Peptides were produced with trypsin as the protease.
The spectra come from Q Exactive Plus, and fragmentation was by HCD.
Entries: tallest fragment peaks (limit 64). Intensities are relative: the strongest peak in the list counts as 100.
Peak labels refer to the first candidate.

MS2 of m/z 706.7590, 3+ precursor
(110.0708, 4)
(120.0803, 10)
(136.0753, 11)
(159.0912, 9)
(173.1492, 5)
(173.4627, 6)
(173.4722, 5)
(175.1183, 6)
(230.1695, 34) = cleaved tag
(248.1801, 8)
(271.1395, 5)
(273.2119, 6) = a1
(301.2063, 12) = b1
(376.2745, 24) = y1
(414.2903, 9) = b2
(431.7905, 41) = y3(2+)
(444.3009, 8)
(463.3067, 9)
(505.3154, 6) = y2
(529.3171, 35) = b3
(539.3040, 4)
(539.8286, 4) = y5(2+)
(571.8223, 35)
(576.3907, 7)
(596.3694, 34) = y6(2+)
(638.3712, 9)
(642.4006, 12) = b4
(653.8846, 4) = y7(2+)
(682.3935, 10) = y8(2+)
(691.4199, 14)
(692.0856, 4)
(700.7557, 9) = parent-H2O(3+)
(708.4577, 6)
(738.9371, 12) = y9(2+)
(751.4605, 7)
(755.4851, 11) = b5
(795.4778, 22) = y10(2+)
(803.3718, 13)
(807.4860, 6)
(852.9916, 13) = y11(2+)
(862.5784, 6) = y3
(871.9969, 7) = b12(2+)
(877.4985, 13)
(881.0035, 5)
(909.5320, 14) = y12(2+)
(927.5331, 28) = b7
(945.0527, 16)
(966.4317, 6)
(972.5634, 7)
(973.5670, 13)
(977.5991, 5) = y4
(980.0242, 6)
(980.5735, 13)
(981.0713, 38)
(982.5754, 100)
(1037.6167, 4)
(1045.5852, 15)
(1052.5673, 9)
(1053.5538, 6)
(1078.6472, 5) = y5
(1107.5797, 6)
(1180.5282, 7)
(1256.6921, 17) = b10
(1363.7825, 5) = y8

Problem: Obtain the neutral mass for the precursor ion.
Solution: Applying (m/z − 1.00728) × 3 yields 2117.255 Da.

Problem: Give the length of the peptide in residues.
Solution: Peptide length = 13 residues.

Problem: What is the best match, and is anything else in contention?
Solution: (tmt)-AIDILGDLTDK(tmt)EK(tmt) (prob. 0.99)